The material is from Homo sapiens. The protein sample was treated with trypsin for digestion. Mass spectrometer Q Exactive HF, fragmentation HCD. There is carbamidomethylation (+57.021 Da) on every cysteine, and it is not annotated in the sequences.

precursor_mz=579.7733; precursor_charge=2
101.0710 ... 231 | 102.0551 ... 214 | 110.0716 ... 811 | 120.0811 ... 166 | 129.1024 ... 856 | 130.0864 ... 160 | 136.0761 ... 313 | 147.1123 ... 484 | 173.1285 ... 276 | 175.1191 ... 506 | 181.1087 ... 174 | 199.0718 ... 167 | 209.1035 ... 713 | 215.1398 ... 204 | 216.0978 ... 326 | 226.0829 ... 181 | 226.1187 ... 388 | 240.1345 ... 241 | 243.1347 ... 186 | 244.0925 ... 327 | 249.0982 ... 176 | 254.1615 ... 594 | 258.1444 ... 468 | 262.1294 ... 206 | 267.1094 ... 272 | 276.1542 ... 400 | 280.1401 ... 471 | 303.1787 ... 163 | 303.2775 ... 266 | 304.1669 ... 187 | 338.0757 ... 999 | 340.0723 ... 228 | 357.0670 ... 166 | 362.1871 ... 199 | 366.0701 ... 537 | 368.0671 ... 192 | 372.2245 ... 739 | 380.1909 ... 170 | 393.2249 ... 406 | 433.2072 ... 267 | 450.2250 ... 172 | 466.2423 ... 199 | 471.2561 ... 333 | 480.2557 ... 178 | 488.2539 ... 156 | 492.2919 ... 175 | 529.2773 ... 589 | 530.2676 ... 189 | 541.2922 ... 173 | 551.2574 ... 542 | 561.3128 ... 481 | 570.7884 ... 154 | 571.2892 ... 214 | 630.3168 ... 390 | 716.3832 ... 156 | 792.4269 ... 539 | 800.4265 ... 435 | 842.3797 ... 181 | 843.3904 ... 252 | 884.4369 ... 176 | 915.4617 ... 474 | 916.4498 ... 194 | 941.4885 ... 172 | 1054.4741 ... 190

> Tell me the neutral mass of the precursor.
1157.532 Da, from (m/z − 1.00728) × 2.

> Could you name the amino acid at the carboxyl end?
The residue is arginine (R).

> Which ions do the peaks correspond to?
175.1191: y(1) +R | 303.1787: y(2) +Q | 529.2773: y(4) +PE | 630.3168: y(5) +T | 800.4265: y(7) +GL | 915.4617: y(8) +D | 244.0925: b(2) +NE | 226.0829: b(2)-H2O | 216.0978: a(2) | 101.0710: immonium Q | 102.0551: immonium E

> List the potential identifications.
NEDGLTPEQR
Conf.: almost certain, 99%
Competing matches: -

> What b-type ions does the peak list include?
b2.

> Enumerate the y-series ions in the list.
y1, y2, y4, y5, y7 and y8.